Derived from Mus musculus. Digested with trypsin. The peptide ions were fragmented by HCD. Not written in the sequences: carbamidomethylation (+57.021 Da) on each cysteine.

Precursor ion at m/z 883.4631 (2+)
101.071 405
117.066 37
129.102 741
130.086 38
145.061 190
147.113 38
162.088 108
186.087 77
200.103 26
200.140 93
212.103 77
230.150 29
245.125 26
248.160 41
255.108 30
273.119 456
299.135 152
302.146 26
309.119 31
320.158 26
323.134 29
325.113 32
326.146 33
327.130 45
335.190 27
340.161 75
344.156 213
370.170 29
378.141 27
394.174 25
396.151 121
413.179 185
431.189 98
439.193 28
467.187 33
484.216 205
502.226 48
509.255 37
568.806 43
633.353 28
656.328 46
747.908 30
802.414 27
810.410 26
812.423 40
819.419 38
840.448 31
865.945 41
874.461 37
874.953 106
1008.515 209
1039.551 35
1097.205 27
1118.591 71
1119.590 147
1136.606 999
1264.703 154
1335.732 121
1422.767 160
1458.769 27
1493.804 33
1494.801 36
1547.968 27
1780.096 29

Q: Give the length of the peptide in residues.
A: The peptide has 17 residues.

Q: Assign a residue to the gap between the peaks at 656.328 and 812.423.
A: Measured gap 156.095 versus residue mass 156.101: a match to arginine (R).

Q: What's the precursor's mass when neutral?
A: That works out to 1764.912 Da: (m/z − 1.00728) × 2.

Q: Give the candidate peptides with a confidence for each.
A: SGQASAKPNLRFSSSTK, 0.99

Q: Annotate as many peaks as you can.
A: 1136.606 y10, 129.102 y1-H2O, 273.119 b3, 101.071 imm(Q), 344.156 b4, 484.216 b6-H2O, 145.061 b2, 413.179 b5-H2O, 1422.767 y13, 1264.703 y11, 1119.590 y10-NH3, 1335.732 y12, 874.953 parent-NH3^2, 431.189 b5, 200.140 internal-AK, 212.103 internal-PN, 186.087 internal-GQ, 1118.591 y10-H2O, 502.226 b6, 656.328 y6, 327.130 b4-NH3, 568.806 y10^2, 248.160 y2, 812.423 y7, 147.113 y1, 130.086 y1-NH3, 509.255 y5, 874.461 parent-H2O^2, 117.066 a2, 1494.801 y14 iso1, 1039.551 y9, 326.146 b4-H2O, 1493.804 y14, 255.108 b3-H2O, 230.150 y2-H2O, 335.190 y3, 245.125 a3, 810.410 b16^2, 200.103 internal-QA

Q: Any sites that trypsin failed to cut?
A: 1 missed: after R11.

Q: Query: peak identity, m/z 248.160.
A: Assignment for m/z 248.160: y2, i.e. the last 2 residues (TK), charge 1+.

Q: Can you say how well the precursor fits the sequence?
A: The deviation from the calculated m/z of 883.4632 is -0.1 ppm.